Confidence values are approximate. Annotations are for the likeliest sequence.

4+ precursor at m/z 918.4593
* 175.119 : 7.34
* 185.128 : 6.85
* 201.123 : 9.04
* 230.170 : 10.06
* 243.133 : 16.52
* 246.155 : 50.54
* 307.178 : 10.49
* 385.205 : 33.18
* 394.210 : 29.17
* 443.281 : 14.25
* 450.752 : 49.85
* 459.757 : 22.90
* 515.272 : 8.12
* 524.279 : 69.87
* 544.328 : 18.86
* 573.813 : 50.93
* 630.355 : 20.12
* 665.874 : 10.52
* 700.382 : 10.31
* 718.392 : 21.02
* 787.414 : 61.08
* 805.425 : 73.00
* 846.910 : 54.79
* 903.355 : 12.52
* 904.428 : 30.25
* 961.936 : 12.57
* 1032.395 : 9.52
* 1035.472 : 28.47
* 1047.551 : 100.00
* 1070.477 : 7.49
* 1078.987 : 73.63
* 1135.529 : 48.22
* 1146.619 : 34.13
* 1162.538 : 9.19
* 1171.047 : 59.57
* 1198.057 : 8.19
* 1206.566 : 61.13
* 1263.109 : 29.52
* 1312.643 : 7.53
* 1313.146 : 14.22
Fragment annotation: 175.119: y1 +R, 246.155: y2 +A, 903.355: y7, 1032.395: y8 +E, 846.910: y12++, 904.428: y13++ +D, 961.936: y14++ +D, 1035.472: y15++ +F, 1078.987: y16++ +S, 1135.529: y17++ +L, 1171.047: y18++ +A, 1206.566: y19++ +A, 1263.109: y20++ +L, 1312.643: y21++ +V, 443.281: b3 +[+229.1629]-GGV, 544.328: b4 +T, 718.392: b6 +SS, 805.425: b7 +S, 1047.551: b9 +LE, 1146.619: b10 +V, 1070.477: y16-NH3++, 1162.538: y18-NH3++, 1198.057: y19-NH3++, 700.382: b6-H2O, 787.414: b7-H2O, 185.128: internal LA, 201.123: internal VT, 243.133: internal LE, 230.170: intact tag, 1313.146: y21++ isotope
Candidate: [+229.1629]-GGVTSSSLEVLAALSFDDK[+229.1629]GFVENMC[+57.0215]HDAR
Match probability: 0.99
Modified residues: a TMT 6/10/11-plex tag on the N-terminus, a TMT 6/10/11-plex tag on K19 and carbamidomethylation on C26; Theoretical neutral mass: 3669.8173 Da; Precursor error: -2.5 ppm; Intensity explained: 75%; Protein match: NAD-specific glutamate dehydrogenase (CTHT_0027020, G0S6V6); Measured neutral mass: 3669.808 Da; Order not shown by the fragments: G1-V3, L8-E9, K19-V22, N24-D28

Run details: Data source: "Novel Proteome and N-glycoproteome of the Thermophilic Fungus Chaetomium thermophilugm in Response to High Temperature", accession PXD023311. The sample was obtained from Thermochaetoides thermophila. Conditions of this sample: strain: CGMCC 3.17990; material: mycelium; medium: CCM medium; time: 3 days growth; temperature: 30, 50 and 55 °C mixed in one TMT set; fraction: 6. The protein sample was treated with trypsin for digestion. MS2 spectra: HCD, acquired on Q Exactive Plus.